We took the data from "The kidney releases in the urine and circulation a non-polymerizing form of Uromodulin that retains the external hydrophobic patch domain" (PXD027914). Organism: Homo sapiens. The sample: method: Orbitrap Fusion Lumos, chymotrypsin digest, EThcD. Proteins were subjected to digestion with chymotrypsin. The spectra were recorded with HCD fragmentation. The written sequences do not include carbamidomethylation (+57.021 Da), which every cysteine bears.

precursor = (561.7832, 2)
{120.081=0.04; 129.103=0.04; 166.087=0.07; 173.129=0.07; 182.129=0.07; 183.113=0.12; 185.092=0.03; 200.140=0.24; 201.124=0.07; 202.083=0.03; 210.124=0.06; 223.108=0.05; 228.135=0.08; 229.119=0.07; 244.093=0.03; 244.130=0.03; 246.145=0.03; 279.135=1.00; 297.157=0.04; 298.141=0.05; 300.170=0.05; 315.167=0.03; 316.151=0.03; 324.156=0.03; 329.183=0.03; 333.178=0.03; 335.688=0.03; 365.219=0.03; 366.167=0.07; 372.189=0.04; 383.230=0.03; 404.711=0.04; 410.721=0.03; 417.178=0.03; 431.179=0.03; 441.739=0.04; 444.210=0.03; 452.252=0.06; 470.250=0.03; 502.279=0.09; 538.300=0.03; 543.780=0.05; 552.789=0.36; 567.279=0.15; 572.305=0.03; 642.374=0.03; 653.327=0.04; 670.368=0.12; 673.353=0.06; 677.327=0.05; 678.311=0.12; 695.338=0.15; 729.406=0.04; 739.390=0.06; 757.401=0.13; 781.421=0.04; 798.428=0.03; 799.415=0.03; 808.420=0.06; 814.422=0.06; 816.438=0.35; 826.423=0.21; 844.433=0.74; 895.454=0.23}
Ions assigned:
m/z 279.135: y2 +PY
m/z 366.167: y3 +S
m/z 502.279: b4
m/z 300.170: b5^2 +P
m/z 670.368: b6 +A
m/z 335.688: b6^2
m/z 757.401: b7 +S
m/z 844.433: b8 +S
m/z 739.390: b7-H2O
m/z 826.423: b8-H2O
m/z 642.374: a6
m/z 729.406: a7
m/z 816.438: a8
m/z 185.092: internal SP
m/z 120.081: immonium F
Proposed peptide: RPTFPASSPY (prob. 0.98)
Precursor error: +1.1 ppm; Explained intensity: 48%; Source protein: Tripeptidyl-peptidase 1 (TPP1, O14773); Residues: 375-384; Organism: Homo sapiens; Neutral mass: 1121.552 Da
Probably co-isolated: QVSLQDKTGF (2+), giving y1 166.087, y2 223.108, b2 228.135, b3 315.167, y3 324.156, y4 452.252, y5 567.279, y6 695.338, y7 808.420, y8 895.454